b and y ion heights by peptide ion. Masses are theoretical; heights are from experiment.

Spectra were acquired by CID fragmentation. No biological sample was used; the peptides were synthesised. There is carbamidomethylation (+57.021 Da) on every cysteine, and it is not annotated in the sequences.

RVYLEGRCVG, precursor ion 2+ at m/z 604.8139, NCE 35
256.177	30	b2
335.138	40	y3
395.697	30	y7 2+
419.240	80	b3
437.748	559	b7 2+
491.239	50	y4
517.764	400	b8 2+
526.763	20	y9 2+
532.324	250	b4
548.261	999	y5
567.298	180	b9 2+
661.367	929	b5
677.304	110	y6
718.388	140	b6
790.388	130	y7
874.489	30	b7
953.451	320	y8
1052.519	260	y9

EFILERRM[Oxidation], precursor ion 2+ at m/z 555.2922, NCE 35
277.118	250	b2
390.202	125	b3
472.769	874	b7 2+
478.255	749	y3
490.771	999	y7 2+
632.329	375	b5

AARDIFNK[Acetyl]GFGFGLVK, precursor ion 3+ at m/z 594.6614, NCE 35
246.181	70	y2
299.183	10	b3
359.265	20	y3
384.226	80	y7 2+
394.706	30	b7 2+
412.737	30	y8 2+
414.210	20	b4
416.287	90	y4
479.759	929	b8 2+
497.790	200	y9 2+
508.270	380	b9 2+
527.294	70	b5
554.811	240	y10 2+
563.355	110	y5
581.804	410	b10 2+
610.315	70	b11 2+
620.377	719	y6
628.345	60	y11 2+
674.362	180	b6
683.849	50	b12 2+
684.887	30	y12 2+
712.359	40	b13 2+
767.445	390	y7
768.902	270	b14 2+
788.405	120	b7
818.436	370	b15 2+
820.451	20	y14 2+
824.466	999	y8
958.510	40	b8
994.572	60	y9
1015.532	50	b9
1108.615	20	y10

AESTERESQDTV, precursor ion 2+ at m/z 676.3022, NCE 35
201.087	10	b2
219.134	20	y2
334.161	30	y3
462.219	30	y4
509.725	20	b9 2+
518.209	40	b5
549.251	60	y5
567.239	150	b10 2+
576.262	70	y10 2+
617.763	999	b11 2+
640.784	20	y11 2+
803.353	80	b7
834.395	40	y7
890.385	100	b8
963.438	10	y8
1018.444	210	b9
1064.485	20	y9
1133.471	110	b10
1151.517	50	y10

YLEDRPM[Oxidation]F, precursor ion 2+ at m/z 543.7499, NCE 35
166.086	20	y1
277.155	240	b2
406.197	60	b3
410.174	80	y3
461.210	170	b7 2+
462.218	40	y7 2+
521.224	80	b4
566.276	50	y4
677.325	80	b5
681.302	200	y5
774.378	10	b6
810.345	999	y6
921.413	40	b7
923.429	50	y7

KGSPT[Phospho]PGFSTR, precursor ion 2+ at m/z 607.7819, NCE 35
186.124	20	b2
273.156	40	b3
276.167	20	y2
353.152	10	b7 2+
363.199	40	y3
370.208	20	b4
423.181	40	y7 2+
470.202	10	b9 2+
471.708	40	y8 2+
510.267	40	y4
515.224	90	y9 2+
520.726	20	b10 2+
543.734	50	y10 2+
551.223	330	b5
664.341	999	y6
705.297	20	b7
845.355	40	y7
852.365	30	b8
939.397	20	b9
942.408	70	y8
1029.440	10	y9
1040.445	20	b10
1086.462	40	y10

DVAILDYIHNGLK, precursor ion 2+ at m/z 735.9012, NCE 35
215.103	60	b2
286.140	320	b3
317.218	30	y3
399.224	230	b4
422.737	20	y7 2+
431.261	150	y4
480.251	20	y8 2+
512.308	80	b5
536.793	110	y9 2+
568.320	300	y5
593.335	240	y10 2+
627.335	60	b6
628.854	500	y11 2+
678.388	140	y12 2+
681.404	190	y6
790.398	110	b7
844.468	340	y7
903.482	70	b8
959.495	749	y8
1040.541	160	b9
1072.579	999	y9
1154.584	50	b10
1185.663	130	y10
1211.605	30	b11
1256.700	80	y11
1324.690	110	b12